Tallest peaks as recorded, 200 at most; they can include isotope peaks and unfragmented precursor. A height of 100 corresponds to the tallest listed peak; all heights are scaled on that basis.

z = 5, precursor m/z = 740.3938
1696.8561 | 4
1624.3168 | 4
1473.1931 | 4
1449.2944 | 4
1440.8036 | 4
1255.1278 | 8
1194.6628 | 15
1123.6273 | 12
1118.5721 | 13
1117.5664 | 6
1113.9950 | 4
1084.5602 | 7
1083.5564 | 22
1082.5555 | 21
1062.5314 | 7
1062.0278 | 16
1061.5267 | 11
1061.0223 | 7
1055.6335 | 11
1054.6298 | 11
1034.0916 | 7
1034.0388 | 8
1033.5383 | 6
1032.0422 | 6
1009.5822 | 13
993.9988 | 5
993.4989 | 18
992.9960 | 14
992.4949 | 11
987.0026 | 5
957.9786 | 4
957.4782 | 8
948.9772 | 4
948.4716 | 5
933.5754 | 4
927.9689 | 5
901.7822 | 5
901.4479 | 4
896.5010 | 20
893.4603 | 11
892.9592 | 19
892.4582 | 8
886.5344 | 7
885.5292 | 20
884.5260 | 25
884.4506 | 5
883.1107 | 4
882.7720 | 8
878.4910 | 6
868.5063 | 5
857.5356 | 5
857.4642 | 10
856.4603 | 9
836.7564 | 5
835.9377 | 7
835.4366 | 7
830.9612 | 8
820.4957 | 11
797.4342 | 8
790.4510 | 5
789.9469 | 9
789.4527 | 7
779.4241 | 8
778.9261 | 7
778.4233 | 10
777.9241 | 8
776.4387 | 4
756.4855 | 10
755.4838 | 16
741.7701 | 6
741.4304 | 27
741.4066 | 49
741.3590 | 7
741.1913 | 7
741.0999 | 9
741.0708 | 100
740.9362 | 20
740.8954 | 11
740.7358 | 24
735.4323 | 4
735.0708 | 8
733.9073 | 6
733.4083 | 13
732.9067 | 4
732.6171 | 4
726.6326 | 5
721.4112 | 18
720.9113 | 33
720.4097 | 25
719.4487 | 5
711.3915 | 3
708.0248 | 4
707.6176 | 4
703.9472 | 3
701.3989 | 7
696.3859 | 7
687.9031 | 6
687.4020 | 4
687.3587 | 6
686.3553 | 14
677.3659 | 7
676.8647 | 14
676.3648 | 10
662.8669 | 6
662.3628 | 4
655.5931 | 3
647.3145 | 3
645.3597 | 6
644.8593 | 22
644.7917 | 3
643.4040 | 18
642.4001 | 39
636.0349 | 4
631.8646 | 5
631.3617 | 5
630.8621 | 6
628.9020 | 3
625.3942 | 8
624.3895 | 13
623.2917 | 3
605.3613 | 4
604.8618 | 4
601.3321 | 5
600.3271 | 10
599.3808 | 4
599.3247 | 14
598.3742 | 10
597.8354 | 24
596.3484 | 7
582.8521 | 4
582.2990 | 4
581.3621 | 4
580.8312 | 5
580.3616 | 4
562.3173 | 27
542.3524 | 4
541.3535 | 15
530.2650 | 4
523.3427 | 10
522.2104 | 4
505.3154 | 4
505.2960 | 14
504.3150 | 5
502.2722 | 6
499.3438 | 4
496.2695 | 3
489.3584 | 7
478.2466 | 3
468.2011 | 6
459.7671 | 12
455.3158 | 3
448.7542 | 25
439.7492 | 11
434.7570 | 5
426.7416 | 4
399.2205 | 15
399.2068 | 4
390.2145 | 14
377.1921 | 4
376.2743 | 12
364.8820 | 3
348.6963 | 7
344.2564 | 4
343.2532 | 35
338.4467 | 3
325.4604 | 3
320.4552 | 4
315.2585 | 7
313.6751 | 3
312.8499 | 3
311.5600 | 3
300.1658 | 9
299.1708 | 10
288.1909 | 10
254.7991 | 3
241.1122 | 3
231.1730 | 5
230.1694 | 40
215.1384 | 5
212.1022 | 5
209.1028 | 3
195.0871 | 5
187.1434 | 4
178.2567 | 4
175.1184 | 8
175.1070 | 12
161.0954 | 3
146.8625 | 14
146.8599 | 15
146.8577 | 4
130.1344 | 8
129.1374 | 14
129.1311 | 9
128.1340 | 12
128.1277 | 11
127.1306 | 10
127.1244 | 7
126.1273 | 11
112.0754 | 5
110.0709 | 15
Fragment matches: 175.1184 [y1] | 502.2722 [y4] | 599.3247 [y5] | 300.1658 [y5++] | 686.3553 [y6] | 856.4603 [y8] | 1082.5555 [y10] | 720.4097 [y11++] | 777.9241 [y12++] | 835.4366 [y13++] | 892.4582 [y14++] | 992.4949 [y16++] | 1061.0223 [y17++] | 1117.5664 [y18++] | 343.2532 [b1] | 541.3535 [b3] | 642.4001 [b4] | 755.4838 [b5] | 884.5260 [b6] | 1054.6298 [b8] | 596.3484 [b9++] | 676.3648 [b10++] | 732.9067 [b11++] | 789.4527 [b12++] | 582.2990 [y5-NH3] | 948.4716 [y15-NH3++] | 523.3427 [b3-H2O] | 624.3895 [b4-H2O] | 315.2585 [a1] | 468.2011 [int(LGHC[Carbamidomethyl])] | 110.0709 [immonium H] | 230.1694 [tag ion] | 126.1273 [tag reporter] | 127.1244 [tag reporter] | 127.1306 [tag reporter] | 128.1277 [tag reporter] | 128.1340 [tag reporter] | 129.1311 [tag reporter] | 129.1374 [tag reporter] | 130.1344 [tag reporter] | 231.1730 [tag ion isotope] | 344.2564 [b1 isotope] | 542.3524 [b3 isotope] | 600.3271 [y5 isotope] | 601.3321 [y5 2nd isotope] | 625.3942 [b4-H2O isotope] | 643.4040 [b4 isotope] | 676.8647 [b10++ isotope] | 677.3659 [b10++ 2nd isotope] | 687.3587 [y6 isotope] | 720.9113 [y11++ isotope] | 721.4112 [y11++ 2nd isotope] | 756.4855 [b5 isotope] | 778.4233 [y12++ isotope] | 778.9261 [y12++ 2nd isotope] | 779.4241 [y12++ 3rd isotope] | 789.9469 [b12++ isotope] | 790.4510 [b12++ 2nd isotope] | 835.9377 [y13++ isotope] | 885.5292 [b6 isotope] | 886.5344 [b6 2nd isotope] | 948.9772 [y15-NH3++ isotope] | 992.9960 [y16++ isotope] | 993.4989 [y16++ 2nd isotope] | 993.9988 [y16++ 3rd isotope] | 1055.6335 [b8 isotope] | 1061.5267 [y17++ isotope] | 1062.0278 [y17++ 2nd isotope] | 1062.5314 [y17++ 3rd isotope] | 1083.5564 [y10 isotope] | 1084.5602 [y10 2nd isotope]
Peptide call: [TMT6plex]-LPTTLELGHC[Carbamidomethyl]IIHAENDDK[TMT6plex]PEGLSPNVNR [almost certain]
Formula: C154[13C]8H263N43[15N]2O51S
Error: +0.7 ppm
Intensity explained: 44%
Bonds covered: 21 of 28
Protein match: Alpha-fetoprotein (AFP, Q3SZ57)
Position in protein: 305-333
Precursor neutral mass: 3696.933 Da

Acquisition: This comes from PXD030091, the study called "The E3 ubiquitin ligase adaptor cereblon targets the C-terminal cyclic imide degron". The study covers Homo sapiens and Bos taurus. Digestion: trypsin. MS instrument: Orbitrap Fusion Lumos | fragmentation: HCD.